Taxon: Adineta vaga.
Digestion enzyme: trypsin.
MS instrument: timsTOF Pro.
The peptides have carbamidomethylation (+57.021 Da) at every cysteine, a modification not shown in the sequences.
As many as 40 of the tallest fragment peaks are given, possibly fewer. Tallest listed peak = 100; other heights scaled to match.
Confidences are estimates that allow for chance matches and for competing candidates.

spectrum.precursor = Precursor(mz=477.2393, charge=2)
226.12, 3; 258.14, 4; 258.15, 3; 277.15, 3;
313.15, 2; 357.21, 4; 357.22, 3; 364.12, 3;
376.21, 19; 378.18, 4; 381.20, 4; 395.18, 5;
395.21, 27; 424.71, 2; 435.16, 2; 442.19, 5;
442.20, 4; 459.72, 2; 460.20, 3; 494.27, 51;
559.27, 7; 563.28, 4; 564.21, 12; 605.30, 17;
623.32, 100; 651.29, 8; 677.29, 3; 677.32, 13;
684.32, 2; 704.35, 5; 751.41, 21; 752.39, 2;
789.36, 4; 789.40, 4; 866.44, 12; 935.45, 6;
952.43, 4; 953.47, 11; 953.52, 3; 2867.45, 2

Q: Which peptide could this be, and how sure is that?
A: SDKEVYGR
Probability correct: 99%

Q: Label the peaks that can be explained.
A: 258.15 int KE, 313.15 b3-H2O, 376.21 y6²⁺, 378.18 y3-NH3, 395.21 y3, 424.71 y7-H2O²⁺, 442.19 b4-H2O, 460.20 b4, 494.27 y4, 559.27 b5, 605.30 y5-H2O, 623.32 y5, 751.41 y6, 866.44 y7, 953.47 precursor

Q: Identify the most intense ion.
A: At m/z 623.32 the ion is y5, which denotes the last 5 residues (EVYGR), charge 1+.